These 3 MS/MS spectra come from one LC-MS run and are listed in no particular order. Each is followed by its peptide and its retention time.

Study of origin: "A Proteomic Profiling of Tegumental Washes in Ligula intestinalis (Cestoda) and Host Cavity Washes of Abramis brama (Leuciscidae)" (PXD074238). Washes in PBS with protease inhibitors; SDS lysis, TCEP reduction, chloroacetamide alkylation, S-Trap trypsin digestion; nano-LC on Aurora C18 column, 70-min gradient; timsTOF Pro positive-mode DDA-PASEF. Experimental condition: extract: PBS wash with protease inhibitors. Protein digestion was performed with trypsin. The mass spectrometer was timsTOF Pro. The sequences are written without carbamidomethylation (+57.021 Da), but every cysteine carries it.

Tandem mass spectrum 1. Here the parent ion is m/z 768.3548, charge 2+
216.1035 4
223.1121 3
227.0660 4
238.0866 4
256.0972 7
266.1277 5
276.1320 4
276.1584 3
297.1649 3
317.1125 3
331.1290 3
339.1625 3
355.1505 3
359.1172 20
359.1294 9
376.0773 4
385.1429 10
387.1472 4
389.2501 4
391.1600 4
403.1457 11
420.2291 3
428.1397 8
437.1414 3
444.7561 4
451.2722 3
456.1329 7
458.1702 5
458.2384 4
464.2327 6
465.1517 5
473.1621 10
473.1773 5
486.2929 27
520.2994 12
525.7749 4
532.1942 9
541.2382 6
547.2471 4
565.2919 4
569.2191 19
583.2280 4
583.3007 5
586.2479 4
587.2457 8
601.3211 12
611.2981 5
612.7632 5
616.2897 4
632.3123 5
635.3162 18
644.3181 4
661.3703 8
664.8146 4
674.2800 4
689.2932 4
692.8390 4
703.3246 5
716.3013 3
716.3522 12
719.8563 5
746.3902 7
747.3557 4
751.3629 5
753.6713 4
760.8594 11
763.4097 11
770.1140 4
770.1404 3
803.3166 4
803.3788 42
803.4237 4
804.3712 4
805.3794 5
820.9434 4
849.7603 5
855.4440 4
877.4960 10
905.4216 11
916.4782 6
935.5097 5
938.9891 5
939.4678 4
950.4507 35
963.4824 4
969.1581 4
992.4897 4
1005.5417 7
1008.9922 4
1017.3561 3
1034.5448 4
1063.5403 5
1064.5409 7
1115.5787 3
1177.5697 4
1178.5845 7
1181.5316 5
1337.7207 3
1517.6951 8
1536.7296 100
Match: DDQNLFSDDPLEK
Assignment confidence: 90%
Also possible: nothing close
Identified fragments:
y2	276.1584
a3	331.1290
b3	359.1172
b4-17	456.1329
b4	473.1621
y4	486.2929
b5-17	569.2191
y5-18	583.3007
b5	586.2479
y5	601.3211
y11-18^2	644.3181
b6-17	716.3013
y6	716.3522
b7-17	803.3166
y7	803.3788
y8	950.4507
y9	1063.5403
y10	1177.5697
Recorded at 47.3 min

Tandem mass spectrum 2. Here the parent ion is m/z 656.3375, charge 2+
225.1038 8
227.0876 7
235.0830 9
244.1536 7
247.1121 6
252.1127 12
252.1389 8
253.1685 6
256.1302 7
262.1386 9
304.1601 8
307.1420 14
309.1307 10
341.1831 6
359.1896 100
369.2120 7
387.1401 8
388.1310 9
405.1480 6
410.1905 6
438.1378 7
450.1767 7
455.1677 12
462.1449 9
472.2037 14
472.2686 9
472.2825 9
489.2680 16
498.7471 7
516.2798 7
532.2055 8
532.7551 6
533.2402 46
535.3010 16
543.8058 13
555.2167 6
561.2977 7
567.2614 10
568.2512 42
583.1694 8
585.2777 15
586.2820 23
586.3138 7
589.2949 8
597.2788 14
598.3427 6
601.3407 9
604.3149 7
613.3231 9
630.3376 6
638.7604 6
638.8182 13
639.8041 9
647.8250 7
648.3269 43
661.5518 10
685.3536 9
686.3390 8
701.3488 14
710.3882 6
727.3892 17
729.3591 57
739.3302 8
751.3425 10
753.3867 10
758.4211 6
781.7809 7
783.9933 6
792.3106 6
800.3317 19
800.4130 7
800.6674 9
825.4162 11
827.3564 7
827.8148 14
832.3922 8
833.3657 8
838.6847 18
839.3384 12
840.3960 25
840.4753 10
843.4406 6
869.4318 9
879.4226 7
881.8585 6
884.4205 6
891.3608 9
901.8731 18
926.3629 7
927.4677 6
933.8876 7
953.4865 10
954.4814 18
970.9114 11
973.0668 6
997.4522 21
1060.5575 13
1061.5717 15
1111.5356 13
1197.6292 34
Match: NHGYLPSALPDK
Assignment confidence: 99%
Also possible: nothing close
Identified fragments:
b2-17	235.0830
b2	252.1127
PSA internal	256.1302
y2	262.1386
b3	309.1307
y3-18	341.1831
y3	359.1896
LPSA internal	369.2120
b4-17	455.1677
y4	472.2825
b5-18	567.2614
b5-17	568.2512
b5	585.2777
y6-17	613.3231
y6	630.3376
prec-17^2	647.8250
y7	727.3892
b7-18	751.3425
b8	840.3960
y8	840.4753
b9	953.4865
y10	1060.5575
y11	1197.6292
Recorded at 32.2 min

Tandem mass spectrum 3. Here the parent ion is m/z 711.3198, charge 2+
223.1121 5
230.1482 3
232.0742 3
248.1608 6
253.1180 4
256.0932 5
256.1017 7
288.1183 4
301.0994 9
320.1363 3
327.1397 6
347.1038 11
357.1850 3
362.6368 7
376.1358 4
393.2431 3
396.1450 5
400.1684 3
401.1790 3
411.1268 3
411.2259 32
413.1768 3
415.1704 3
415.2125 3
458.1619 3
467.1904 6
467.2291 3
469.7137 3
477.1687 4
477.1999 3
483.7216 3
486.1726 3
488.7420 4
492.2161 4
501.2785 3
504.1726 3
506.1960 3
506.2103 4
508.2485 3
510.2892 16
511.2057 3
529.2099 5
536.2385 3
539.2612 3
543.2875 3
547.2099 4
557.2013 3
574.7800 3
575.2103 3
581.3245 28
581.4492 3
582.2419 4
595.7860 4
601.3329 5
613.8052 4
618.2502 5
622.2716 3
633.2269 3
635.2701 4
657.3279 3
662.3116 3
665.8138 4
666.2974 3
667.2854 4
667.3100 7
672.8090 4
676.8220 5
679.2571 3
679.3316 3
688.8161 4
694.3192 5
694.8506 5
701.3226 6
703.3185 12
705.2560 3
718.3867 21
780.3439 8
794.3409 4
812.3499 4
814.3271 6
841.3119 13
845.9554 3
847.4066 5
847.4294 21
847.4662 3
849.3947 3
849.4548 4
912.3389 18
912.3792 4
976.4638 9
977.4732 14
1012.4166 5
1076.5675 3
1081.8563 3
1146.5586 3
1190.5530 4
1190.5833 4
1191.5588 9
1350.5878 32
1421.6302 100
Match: ACS[Formyl]VEEHAVYTK
Assignment confidence: 90%
Also possible: nothing close
Identified fragments:
y2-18	230.1482
b2	232.0742
y2	248.1608
b3	347.1038
y3	411.2259
y7-18^2	415.2125
EEHA internal	467.1904
y8^2	488.7420
CS[Formyl]VE internal	504.1726
b9^2	506.2103
y4	510.2892
b5-18	557.2013
b5	575.2103
y5	581.3245
y10^2	595.7860
y11-17^2	667.2854
y6	718.3867
b7	841.3119
y7	847.4294
b8	912.3389
y8	976.4638
y10	1190.5833
y11	1350.5878
prec	1421.6302
Recorded at 19.2 min